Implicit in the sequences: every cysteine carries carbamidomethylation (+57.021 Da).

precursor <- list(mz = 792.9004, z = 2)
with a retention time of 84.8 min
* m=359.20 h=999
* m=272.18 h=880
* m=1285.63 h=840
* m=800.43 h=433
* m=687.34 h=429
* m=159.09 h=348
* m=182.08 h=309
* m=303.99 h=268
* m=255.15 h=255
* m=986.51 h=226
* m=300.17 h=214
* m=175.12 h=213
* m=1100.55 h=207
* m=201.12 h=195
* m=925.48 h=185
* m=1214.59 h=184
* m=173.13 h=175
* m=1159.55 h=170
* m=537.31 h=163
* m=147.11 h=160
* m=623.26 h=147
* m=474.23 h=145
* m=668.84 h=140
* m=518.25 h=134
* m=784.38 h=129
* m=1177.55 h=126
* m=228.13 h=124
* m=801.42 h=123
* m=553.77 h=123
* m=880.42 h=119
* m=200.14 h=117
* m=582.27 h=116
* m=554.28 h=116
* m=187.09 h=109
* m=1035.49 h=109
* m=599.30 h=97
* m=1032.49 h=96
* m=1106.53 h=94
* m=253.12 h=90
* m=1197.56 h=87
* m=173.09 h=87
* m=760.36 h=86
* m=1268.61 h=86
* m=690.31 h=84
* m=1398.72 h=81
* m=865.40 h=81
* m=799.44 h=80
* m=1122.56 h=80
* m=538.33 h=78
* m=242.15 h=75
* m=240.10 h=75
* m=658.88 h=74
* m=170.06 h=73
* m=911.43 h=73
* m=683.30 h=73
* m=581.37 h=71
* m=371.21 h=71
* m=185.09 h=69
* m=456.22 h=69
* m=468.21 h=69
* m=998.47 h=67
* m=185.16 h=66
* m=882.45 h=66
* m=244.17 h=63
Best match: WIANNWINVDPSR (confidence 0.99)
Mods: none; Molecular formula: C72H105N21O20; Calculated monoisotopic mass: 1583.7845 Da; Precursor mass error: +1.1 ppm; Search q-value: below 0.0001; Taxon: Bos taurus
Interpreted peaks:
175.12 y1
359.20 y3
474.23 y4
687.34 y6
800.43 y7
986.51 y8
1100.55 y9
1214.59 y10
1285.63 y11
1398.72 y12
300.17 b2
371.21 b3
599.30 b5
456.22 y4-H2O
1197.56 y10-NH3
1268.61 y11-NH3
582.27 b5-NH3
272.18 a2
784.38 parent-NH3^2
185.09 internal-PS
228.13 internal-IN
159.09 immonium W

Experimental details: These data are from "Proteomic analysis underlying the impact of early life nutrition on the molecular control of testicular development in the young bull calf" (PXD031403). The sample analysed here came from Bos taurus. Recorded for this sample: material: testes parenchyma. The sample was digested using trypsin. Acquired on Q Exactive with HCD.